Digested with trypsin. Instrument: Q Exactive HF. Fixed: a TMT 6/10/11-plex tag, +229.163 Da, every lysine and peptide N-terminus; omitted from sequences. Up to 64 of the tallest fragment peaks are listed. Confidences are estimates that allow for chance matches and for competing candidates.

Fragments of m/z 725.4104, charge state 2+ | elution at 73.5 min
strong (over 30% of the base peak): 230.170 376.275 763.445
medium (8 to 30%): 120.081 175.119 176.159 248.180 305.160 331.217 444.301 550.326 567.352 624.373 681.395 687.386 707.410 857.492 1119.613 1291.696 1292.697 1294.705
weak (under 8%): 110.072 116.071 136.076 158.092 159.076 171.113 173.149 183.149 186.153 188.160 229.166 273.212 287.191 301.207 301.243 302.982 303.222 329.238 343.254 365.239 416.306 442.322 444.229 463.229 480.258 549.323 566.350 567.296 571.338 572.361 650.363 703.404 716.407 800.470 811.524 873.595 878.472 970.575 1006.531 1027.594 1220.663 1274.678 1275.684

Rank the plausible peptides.
TIQDLGIGTFR - high

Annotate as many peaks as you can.
120.081 is imm F; 158.092 is y1-17; 175.119 is y1; 230.170 is intact tag; 303.222 is a1; 305.160 is y2-17; 331.217 is b1; 416.306 is a2; 444.301 is b2; 463.229 is y4-17; 480.258 is y4; 572.361 is b3; 650.363 is y6; 687.386 is b4; 716.407 is precursor-18^2; 763.445 is y7; 800.470 is b5; 857.492 is b6; 878.472 is y8; 970.575 is b7; 1006.531 is y9; 1027.594 is b8; 1119.613 is y10

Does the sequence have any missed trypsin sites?
None present.